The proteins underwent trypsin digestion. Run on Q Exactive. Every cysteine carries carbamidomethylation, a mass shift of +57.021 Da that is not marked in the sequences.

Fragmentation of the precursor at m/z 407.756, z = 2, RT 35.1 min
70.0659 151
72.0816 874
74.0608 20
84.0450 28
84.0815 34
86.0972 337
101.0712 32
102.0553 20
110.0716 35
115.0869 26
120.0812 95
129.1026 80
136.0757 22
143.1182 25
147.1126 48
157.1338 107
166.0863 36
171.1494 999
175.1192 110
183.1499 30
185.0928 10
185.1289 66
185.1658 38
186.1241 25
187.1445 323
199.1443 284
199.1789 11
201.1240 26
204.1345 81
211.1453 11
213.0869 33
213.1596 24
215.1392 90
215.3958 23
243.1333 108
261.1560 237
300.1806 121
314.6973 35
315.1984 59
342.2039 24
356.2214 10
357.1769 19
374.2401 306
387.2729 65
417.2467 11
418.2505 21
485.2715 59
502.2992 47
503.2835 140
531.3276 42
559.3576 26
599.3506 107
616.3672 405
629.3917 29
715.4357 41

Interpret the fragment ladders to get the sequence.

Precursor: m/z 407.756; charge: 2+; neutral mass: 813.497 Da.

y ladder (C-terminus first), start = water + proton (19.018):
y1 147.1126: +128.0948 = K
y2 204.1345: +57.0219 = G
y3 261.1560: +57.0215 = G
y4 374.2401: +113.0841 = L/I
y5 503.2835: +129.0434 = E
y6 616.3672: +113.0837 = L/I
y7 715.4357: +99.0685 = V
Final y -> MH+: 99.07 = V

The peptide comes out as VVLELGGK, calculated mass 813.496 Da. The mass differences alone cannot distinguish L from I.

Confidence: 0.99
Assignments: 147.1126 (y1 +K), 204.1345 (y2 +G), 261.1560 (y3 +G), 374.2401 (y4 +L), 503.2835 (y5 +E), 616.3672 (y6 +L), 715.4357 (y7 +V), 199.1443 (b2 +VV), 129.1026 (y1-H2O), 186.1241 (y2-H2O), 485.2715 (y5-H2O), 171.1494 (a2), 185.1658 (int(VL-CO)), 213.1596 (int(VL)), 215.1392 (int(LE-CO)), 243.1333 (int(LE)), 342.2039 (int(VLE)), 356.2214 (int(LEL)), 357.1769 (int(ELGG)), 72.0816 (immonium V), 84.0450 (immonium E-H2O), 84.0815 (immonium K-NH3), 86.0972 (immonium L/I), 102.0553 (immonium E)